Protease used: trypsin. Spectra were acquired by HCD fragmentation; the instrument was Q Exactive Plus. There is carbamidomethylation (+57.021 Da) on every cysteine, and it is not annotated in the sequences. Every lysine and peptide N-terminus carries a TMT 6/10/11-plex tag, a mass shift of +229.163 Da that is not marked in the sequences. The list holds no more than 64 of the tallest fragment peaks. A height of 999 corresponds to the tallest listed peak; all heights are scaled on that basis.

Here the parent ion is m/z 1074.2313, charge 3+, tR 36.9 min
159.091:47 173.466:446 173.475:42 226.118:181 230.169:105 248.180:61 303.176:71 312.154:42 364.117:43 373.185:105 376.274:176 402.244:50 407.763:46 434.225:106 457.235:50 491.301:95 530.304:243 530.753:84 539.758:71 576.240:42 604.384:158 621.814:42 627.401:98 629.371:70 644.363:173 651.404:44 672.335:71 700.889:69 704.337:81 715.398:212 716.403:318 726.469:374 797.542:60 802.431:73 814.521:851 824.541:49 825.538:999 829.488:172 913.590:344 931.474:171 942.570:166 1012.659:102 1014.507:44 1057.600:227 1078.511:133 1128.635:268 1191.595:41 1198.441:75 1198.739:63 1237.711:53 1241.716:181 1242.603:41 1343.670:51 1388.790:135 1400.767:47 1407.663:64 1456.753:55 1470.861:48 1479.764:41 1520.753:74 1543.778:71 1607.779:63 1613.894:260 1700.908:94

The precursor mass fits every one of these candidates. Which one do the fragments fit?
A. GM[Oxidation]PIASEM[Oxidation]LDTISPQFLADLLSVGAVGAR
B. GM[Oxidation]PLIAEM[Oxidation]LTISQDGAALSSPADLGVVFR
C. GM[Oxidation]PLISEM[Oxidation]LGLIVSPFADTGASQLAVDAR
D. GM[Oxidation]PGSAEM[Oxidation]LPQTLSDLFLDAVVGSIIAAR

Answer: A, GM[Oxidation]PIASEM[Oxidation]LDTISPQFLADLLSVGAVGAR. Looking at matched b and y ions, we get 22 for A, 2 for B, 2 for C and 1 for D.

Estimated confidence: firm
Fragment matches:
230.169 → intact tag
303.176 → y(3)
364.117 → SEM[Oxidation] internal
373.185 → PQF internal
402.244 → y(4)
434.225 → b(2)
530.304 → y(6)
629.371 → y(7)
644.363 → b(4)
651.404 → b(5)-CH4SO
672.335 → PQFLAD internal
715.398 → b(5)
716.403 → y(8)
802.431 → b(6)
829.488 → y(9)
931.474 → b(7)
942.570 → y(10)
1014.507 → b(8)-CH4SO
1057.600 → y(11)
1078.511 → b(8)
1128.635 → y(12)
1191.595 → b(9)
1241.716 → y(13)
1343.670 → b(11)-CH4SO
1388.790 → y(14)
1407.663 → b(11)
1456.753 → b(12)-CH4SO
1520.753 → b(12)
1543.778 → b(13)-CH4SO
1607.779 → b(13)
1613.894 → y(16)